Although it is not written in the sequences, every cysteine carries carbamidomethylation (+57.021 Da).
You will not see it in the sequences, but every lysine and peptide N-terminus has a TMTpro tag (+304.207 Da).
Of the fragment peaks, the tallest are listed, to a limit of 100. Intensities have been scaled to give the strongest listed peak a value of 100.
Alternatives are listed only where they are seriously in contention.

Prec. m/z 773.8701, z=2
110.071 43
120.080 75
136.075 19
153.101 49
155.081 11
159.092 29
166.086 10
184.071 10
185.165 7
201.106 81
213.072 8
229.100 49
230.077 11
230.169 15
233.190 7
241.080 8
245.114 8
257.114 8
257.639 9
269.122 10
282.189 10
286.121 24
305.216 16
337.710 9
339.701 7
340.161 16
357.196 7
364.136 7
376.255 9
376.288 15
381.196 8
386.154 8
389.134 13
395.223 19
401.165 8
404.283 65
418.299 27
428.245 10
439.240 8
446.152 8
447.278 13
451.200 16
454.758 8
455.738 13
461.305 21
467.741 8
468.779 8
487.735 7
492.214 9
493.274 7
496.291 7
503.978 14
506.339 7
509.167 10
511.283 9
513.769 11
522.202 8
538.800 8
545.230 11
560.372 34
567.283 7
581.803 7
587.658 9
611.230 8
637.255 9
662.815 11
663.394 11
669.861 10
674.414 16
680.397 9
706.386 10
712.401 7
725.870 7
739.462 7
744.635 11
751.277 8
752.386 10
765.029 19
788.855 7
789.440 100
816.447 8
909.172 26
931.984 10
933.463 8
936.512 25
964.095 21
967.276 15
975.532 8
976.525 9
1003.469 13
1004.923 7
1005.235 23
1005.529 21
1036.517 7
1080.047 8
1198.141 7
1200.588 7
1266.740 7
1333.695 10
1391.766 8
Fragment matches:
166.086 → y1 +F
451.200 → y4 +PMG
611.230 → y5 +C
404.283 → b1 +V
461.305 → b2 +G
560.372 → b3 +V
674.414 → b4 +N
789.440 → b5 +D
936.512 → b6 +F
376.288 → a1
286.121 → int PMG
446.152 → int CPMG
120.080 → imm. F
305.216 → cleaved tag
Best candidate: VGVNDFCPMGF (confident, 99%)
Formula: C63[13C]7H104N14[15N]2O19S2
Calculated monoisotopic mass: 1545.7281 Da
Precursor mass error: -1.6 ppm
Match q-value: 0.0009
Protein: Biglycan (BGN, P21810)
Organism: Homo sapiens
Peptide ends: one end was not made by the enzyme

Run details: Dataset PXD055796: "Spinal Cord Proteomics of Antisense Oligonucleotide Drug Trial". This sample is of Homo sapiens origin. Conditions of this sample: run type: fraction series; material: spinal cord tissue; extract: high-pH reversed-phase peptide fraction; fraction: 86. Digestion was done with trypsin. Fragmentation was carried out by HCD, with Orbitrap Astral as the instrument.